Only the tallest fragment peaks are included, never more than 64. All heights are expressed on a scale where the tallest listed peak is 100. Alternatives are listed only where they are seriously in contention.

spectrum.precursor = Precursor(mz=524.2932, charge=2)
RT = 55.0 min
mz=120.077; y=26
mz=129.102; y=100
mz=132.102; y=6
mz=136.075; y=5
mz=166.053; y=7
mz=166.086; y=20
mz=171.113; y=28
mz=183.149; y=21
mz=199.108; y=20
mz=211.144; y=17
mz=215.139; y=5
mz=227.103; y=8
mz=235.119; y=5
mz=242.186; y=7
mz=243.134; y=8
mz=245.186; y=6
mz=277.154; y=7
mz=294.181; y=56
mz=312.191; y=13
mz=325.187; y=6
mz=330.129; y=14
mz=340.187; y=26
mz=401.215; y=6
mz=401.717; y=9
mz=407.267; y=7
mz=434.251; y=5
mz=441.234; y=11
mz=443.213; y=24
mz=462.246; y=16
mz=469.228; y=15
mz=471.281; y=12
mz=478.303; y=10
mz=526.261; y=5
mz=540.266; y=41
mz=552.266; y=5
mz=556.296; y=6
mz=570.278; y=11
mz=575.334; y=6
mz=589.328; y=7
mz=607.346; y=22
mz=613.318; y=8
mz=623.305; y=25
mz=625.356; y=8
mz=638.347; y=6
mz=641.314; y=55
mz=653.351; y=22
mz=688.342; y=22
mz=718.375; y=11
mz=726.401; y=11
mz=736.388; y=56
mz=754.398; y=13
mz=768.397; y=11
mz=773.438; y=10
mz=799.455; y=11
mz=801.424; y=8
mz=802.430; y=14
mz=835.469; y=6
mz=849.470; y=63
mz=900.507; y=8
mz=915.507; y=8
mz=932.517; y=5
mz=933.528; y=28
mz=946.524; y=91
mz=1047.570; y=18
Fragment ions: y1 +F at 166.086; y2 +K at 294.181; y3 +I at 407.267; y4 +A at 478.303; y5 +E at 607.346; y6 +E at 736.388; y7 +L at 849.470; y8 +P at 946.524; b2 +TP at 199.108; b3 +L at 312.191; b4 +E at 441.234; b5 +E at 570.278; b6 +A at 641.314; b7 +I at 754.398; y2-17 at 277.154; y5-18 at 589.328; y6-18 at 718.375; b5-18 at 552.266; b6-18 at 623.305; a2 at 171.113; a6 at 613.318; a7 at 726.401; p at 1047.570; int PL-28 at 183.149; int PL at 211.144; int LE-28 at 215.139; int IK at 242.186; int LE at 243.134; int EEA at 330.129; int PLE at 340.187; int LEEA at 443.213; int PLEE at 469.228; int PLEEA at 540.266; int PLEEAI at 653.351
Likeliest peptide: TPLEEAIKF
Match probability: 99%
Competing matches: none found
Precursor error: +6.7 ppm | Species: Homo sapiens | Residues the ladder does not order: none

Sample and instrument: The sample comes from Homo sapiens. Recorded for this sample: strain: C1R.B*35:01; material: B-lymphoblastoid cells; genotype: transfected with HLA-B*35:01; treatment: uninfected; extract: HLA class I peptides immunopurified with W6/32 antibody; fraction: pool 6. The workflow contained no protease digestion step. Note that the instrument was Q Exactive.